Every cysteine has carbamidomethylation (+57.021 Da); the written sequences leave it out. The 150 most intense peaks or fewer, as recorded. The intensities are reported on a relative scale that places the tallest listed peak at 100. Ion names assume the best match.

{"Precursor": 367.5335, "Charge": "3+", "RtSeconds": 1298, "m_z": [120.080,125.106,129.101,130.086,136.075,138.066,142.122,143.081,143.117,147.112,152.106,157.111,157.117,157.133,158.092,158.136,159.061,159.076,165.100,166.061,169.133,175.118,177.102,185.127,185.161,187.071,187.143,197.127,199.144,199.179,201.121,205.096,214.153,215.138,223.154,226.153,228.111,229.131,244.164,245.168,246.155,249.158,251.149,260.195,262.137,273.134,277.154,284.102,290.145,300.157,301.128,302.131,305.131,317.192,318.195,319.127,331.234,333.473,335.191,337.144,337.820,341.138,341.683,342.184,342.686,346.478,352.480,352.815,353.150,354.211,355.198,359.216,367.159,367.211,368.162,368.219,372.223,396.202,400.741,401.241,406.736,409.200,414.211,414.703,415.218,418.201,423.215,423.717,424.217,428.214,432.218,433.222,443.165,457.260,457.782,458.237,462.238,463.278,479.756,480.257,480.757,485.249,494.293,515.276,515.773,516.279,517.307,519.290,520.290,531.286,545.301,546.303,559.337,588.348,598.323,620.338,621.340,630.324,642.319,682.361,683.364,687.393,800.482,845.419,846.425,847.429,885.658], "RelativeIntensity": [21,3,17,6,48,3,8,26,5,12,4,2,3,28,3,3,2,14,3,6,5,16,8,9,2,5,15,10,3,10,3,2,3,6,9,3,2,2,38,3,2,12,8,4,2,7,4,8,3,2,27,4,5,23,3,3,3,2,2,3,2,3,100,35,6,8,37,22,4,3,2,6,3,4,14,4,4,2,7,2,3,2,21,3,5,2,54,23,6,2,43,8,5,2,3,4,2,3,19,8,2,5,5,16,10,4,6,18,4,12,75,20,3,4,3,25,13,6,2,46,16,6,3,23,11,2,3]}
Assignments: imm Y = 136.075, b2 = 143.081, int(AI-CO) = 157.133, y1-NH3 = 158.092, int(AI-CO) M+1 = 158.136, int(DA-CO) = 159.076, y1 = 175.118, int(AI) = 185.127, int(DA) = 187.071, int(HI-CO) = 223.154, y2-NH3 = 229.131, y2 = 246.155, int(IY-CO) = 249.158, int(HI) = 251.149, int(YH-CO) = 273.134, int(IY) = 277.154, int(YH) = 301.128, int(YH) M+1 = 302.131, y3 = 317.192, y3 M+1 = 318.195, b6^2+ = 335.191, y6^2+ = 341.683, y6^2+ M+1 = 342.184, y6^2+ M+2 = 342.686, y4-H2O = 414.211, y7-NH3^2+ = 414.703, y4-H2O M+1 = 415.218, y7^2+ = 423.215, y7^2+ M+1 = 423.717, y7^2+ M+2 = 424.217, y4 = 432.218, y4 M+1 = 433.222, y8^2+ = 479.756, y8^2+ M+1 = 480.257, y8^2+ M+2 = 480.757, int(AIYH) = 485.249, y9^2+ = 515.276, y9^2+ M+1 = 515.773, y9^2+ M+2 = 516.279, y5 = 545.301, y5 M+1 = 546.303, y6 = 682.361, y6 M+1 = 683.364, y7 = 845.419, y7 M+1 = 846.425, y7 M+2 = 847.429
Putative peptide: AAIYHIDAAR 0.99
Mods: none
Monoisotopic mass: 1099.5774 Da
Error: +1.1 ppm
Share of listed intensity explained: 61%
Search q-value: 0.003
Source protein: mRNA-decapping enzyme 1 (dcap-1, Q9N363)
Protein positions: 37-46
Precursor neutral mass: 1099.579 Da
Residues whose order the peaks leave open: none

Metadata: Species: Caenorhabditis elegans. Sample conditions: material: embryos; treatment: heat stress (26 °C); extract: GFP-Trap immunoprecipitation. Proteins were cut into peptides with trypsin. Acquired on Orbitrap Exploris 480 with HCD.